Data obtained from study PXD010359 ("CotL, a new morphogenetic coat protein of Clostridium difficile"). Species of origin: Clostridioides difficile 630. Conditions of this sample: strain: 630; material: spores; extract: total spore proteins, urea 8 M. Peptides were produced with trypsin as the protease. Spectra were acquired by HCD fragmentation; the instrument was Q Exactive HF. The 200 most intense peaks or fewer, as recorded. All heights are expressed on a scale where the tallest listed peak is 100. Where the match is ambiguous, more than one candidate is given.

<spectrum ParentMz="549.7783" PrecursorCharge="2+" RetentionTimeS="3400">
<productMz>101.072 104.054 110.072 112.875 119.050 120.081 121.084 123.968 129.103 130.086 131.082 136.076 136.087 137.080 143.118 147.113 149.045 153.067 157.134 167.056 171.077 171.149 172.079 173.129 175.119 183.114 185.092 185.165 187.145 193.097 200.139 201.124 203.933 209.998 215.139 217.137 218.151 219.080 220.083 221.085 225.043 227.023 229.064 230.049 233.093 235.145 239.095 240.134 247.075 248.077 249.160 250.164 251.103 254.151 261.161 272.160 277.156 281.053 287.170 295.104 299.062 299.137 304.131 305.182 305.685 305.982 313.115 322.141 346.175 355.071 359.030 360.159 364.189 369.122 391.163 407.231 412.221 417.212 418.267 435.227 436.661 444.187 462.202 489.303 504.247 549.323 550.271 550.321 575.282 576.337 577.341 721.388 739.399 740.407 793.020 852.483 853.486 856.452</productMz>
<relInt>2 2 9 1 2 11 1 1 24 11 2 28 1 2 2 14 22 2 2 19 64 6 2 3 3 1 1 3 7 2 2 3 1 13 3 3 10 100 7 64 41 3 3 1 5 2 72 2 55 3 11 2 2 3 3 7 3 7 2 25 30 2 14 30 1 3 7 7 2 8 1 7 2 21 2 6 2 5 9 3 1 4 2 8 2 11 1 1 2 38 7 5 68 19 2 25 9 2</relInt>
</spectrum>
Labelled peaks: y1 +K 147.113, y2 +A 218.151, y3 +S 305.182, y4 +I 418.267, y5 +A 489.303, y6 +S 576.337, y7 +Y 739.399, y8 +I 852.483, b2 +DM 247.075, b3 +I 360.159, y1-H2O 129.103, y1-NH3 130.086, y2-H2O 200.139, y2-NH3 201.124, y3-H2O 287.170, y7-H2O 721.388, b2-H2O 229.064, a2 219.080, internal-YS-H2O 233.093, internal-IY-CO 249.160, internal-YS 251.103, internal-SAI-H2O 254.151, internal-SAI 272.160, internal-IY 277.156, internal-YSA-H2O 304.131, internal-YSA 322.141, internal-IYS-H2O 346.175, internal-IYS 364.189, internal-IYSA 435.227, imm. M 104.054, imm. Y 136.076, imm. Y iso1 137.080, a2 iso1 220.083, b2 iso1 248.077, internal-IY-CO iso1 250.164, y6 iso1 577.341, y7 iso1 740.407, y8 iso1 853.486
Sequence: DMIYSAISAK
Confidence: very strong
Other contenders: n/a
Elemental formula: C48H79N11O16S | Error: -0.6 ppm | Explained intensity: 51% | Bonds covered: 8 of 9 | Protein's organism: Clostridioides difficile | Precursor neutral mass: 1097.542 Da | Residues the ladder does not order: D1-M2